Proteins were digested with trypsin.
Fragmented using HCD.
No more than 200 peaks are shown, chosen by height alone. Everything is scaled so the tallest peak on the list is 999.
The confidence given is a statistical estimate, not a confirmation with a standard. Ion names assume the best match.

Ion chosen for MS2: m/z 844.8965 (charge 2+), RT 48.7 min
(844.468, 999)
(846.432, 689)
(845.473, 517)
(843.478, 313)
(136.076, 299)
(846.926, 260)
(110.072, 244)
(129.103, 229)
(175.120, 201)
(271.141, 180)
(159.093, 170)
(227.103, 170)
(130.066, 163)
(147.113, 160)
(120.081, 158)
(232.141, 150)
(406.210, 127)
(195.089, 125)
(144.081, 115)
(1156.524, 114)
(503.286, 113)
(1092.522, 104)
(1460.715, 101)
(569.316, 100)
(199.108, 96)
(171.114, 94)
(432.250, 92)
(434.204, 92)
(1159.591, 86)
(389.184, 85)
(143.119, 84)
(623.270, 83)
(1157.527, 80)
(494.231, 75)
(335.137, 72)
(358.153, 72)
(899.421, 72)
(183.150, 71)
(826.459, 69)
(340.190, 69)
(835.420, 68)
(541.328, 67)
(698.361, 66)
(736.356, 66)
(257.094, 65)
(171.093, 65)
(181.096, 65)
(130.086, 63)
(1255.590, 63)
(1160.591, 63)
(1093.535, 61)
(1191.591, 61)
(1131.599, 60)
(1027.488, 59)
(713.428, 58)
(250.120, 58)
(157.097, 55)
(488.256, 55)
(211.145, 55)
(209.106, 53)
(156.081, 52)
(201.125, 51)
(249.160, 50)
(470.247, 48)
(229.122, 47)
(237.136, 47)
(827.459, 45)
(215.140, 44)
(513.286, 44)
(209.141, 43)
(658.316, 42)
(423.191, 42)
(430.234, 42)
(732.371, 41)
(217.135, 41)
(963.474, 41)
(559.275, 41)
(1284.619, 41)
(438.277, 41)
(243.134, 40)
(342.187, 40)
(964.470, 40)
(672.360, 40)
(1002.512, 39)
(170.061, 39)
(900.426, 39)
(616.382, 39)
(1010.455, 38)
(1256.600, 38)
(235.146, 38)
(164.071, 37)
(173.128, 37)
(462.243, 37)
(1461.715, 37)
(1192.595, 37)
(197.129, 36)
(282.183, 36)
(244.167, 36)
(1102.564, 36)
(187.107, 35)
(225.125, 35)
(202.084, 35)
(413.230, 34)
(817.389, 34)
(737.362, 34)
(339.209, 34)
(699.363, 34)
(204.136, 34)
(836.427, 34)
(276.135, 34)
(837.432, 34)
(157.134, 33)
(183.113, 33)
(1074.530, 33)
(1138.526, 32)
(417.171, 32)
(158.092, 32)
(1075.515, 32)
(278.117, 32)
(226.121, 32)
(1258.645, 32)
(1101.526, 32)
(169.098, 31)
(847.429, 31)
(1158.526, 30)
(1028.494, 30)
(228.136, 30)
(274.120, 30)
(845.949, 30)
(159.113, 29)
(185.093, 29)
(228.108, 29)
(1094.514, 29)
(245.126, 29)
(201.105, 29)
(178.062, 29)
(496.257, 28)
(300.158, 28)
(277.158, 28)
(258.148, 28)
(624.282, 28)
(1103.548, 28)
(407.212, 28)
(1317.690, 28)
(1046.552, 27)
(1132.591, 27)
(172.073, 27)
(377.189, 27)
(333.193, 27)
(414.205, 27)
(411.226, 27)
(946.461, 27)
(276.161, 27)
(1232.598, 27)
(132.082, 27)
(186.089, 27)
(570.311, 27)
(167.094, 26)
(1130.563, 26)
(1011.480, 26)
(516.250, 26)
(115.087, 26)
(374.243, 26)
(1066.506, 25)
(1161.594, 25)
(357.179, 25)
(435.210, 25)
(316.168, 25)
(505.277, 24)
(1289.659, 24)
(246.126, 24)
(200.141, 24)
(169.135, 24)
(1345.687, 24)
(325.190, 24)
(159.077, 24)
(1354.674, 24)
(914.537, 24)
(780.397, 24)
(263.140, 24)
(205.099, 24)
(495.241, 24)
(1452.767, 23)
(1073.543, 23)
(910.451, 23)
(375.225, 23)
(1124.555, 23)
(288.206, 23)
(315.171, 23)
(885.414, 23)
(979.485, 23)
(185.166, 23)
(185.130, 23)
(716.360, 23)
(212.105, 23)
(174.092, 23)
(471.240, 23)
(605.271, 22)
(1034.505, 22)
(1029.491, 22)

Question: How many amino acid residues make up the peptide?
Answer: Length: 14 residues.

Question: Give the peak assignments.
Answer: 136.076 imm Y, 129.103 a2, 271.141 b3, 147.113 y1, 406.210 a4, 1156.524 y9, 1092.522 y9-CH4SO, 434.204 b4, 623.270 y5, 1157.527 y9+i, 494.231 y4, 335.137 internal-GNY, 899.421 y7, 835.420 y7-CH4SO, 736.356 y6, 130.086 y1-NH3, 1255.590 y10, 1093.535 y9-CH4SO+i, 1191.591 y10-CH4SO, 1027.488 y8, 157.097 b2, 423.191 y3, 430.234 y4-CH4SO, 559.275 y5-CH4SO, 672.360 y6-CH4SO, 900.426 y7+i, 1010.455 y8-NH3, 1256.600 y10+i, 1192.595 y10-CH4SO+i, 737.362 y6+i, 836.427 y7-CH4SO+i, 837.432 y7-CH4SO+2i, 1138.526 y9-H2O, 1158.526 y9+2i, 1028.494 y8+i, 258.148 y2-H2O, 407.212 a4+i, 276.161 y2, 516.250 b5-NH3, 357.179 internal-VEQ, 435.210 b4+i, 605.271 y5-H2O, 1029.491 y8+2i

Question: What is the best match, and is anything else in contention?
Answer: VGNYVEQYIEAM(+15.99)EK (0.99)

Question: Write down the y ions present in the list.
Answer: y1, y2, y3, y4, y5, y6, y7, y8, y9 and y10.